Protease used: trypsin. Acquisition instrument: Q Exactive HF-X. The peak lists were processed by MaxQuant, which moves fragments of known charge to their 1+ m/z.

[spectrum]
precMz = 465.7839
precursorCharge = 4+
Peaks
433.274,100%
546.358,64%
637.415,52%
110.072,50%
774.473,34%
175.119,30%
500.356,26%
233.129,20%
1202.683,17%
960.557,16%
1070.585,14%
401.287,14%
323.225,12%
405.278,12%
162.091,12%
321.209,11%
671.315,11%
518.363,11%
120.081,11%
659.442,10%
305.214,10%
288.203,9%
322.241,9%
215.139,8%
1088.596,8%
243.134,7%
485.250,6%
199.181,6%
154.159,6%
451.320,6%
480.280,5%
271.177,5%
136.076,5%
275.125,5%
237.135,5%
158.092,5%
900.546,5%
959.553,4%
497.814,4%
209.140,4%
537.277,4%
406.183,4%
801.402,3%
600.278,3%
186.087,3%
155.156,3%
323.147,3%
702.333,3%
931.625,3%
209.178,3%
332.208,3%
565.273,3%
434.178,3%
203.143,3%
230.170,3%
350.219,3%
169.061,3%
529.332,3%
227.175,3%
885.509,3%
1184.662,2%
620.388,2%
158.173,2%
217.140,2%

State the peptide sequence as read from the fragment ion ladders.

The precursor ion at m/z 465.7839 carries charge 4+, so its neutral mass is 1859.106 Da.

y-ion ladder, read starting at the C-terminus, from H2O plus a proton (19.018):
y1 175.119: +156.101 = R
y2 288.203: +113.084 = L/I
y3 401.287: +113.084 = L/I
y4 500.356: +99.069 = V
y5 637.415: +137.059 = H
y6 774.473: +137.058 = H
y8 959.553: +185.080 = a gap consistent with A + N, or G + Q
y9 1088.596: +129.043 = E
Difference between MH+ and the last y ion: 771.52 = residues left unassigned

Series: b; read from: N-terminus; start: a proton (1.007):
b1 433.274: +432.267 = Q with the terminal +304.21
b2 546.358: +113.084 = L/I
b3 659.442: +113.084 = L/I

Between the cleavages of b 659.442 and y 1088.596, by the precursor mass: 113.08 = L/I

These steps get as far as (+304.21)-QLLLE<185.080>HHVLLR, leaving the gaps open. Read L as L or I.

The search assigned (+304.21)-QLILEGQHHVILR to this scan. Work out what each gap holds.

GQ accounts for the 185.080 gap (calc. 185.080).
The whole peptide comes to 1859.107 Da, against 1859.106 measured.

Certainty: confident, 99%
Assigned peaks:
| m/z | ion |
|---|---|
| 433.274 | b1 |
| 546.358 | b2 |
| 637.415 | y5 |
| 110.072 | imm H |
| 774.473 | y6 |
| 175.119 | y1 |
| 500.356 | y4 |
| 1070.585 | y9-H2O |
| 401.287 | y3 |
| 405.278 | a1 |
| 518.363 | a2 |
| 659.442 | b3 |
| 305.214 | whole tag |
| 288.203 | y2 |
| 215.139 | internal-LE-CO |
| 1088.596 | y9 |
| 243.134 | internal-LE |
| 199.181 | internal-LI-CO |
| 480.280 | y8(2+) |
| 271.177 | y2-NH3 |
| 275.125 | internal-HH |
| 237.135 | internal-HV |
| 158.092 | y1-NH3 |
| 959.553 | y8 |
| 209.140 | internal-HV-CO |
| 186.087 | internal-GQ |
| 323.147 | internal-GQH |
| 350.219 | internal-HVI |
| 529.332 | b2-NH3 |
| 227.175 | internal-LI |
| 885.509 | y7-NH3 |
| 1184.662 | y10-NH3 |
| 620.388 | y5-NH3 |